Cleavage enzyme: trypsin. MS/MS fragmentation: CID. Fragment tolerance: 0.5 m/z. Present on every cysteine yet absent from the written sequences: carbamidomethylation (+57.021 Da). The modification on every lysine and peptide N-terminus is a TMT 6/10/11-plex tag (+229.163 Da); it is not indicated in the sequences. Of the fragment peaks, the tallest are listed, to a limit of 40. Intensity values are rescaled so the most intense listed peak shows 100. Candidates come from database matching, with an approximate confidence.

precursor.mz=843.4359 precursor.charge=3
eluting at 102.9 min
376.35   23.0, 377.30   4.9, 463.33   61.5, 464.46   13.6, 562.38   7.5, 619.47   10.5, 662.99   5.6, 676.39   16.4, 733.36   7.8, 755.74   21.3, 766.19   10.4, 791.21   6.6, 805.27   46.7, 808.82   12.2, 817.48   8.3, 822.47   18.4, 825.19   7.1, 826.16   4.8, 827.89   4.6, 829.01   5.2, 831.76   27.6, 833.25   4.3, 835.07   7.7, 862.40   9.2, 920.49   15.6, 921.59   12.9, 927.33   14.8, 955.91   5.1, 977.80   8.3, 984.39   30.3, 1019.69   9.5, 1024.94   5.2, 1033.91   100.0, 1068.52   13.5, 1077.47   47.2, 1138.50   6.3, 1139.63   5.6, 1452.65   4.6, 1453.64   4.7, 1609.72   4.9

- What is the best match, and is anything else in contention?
  QLYVEFEGEQGVDEGGVSK
Estimated confidence: 99%

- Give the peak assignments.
  376.35: y1 +K
463.33: y2 +S
562.38: y3 +V
619.47: y4 +G
676.39: y5 +G
920.49: y7 +DE
1019.69: y8 +V
733.36: b4
1138.50: b7 +EFE
662.99: b9^2 +GE
1452.65: b10 +Q
755.74: b11^2 +G
927.33: b14^2 +VDE
955.91: b15^2 +G
984.39: b16^2 +G
1033.91: b17^2 +V
1077.47: b18^2 +S
805.27: y6 or b12^2
862.40: b5 or b13^2
377.30: y1 isotope
464.46: y2 isotope
1139.63: b7 isotope
1453.64: b10 isotope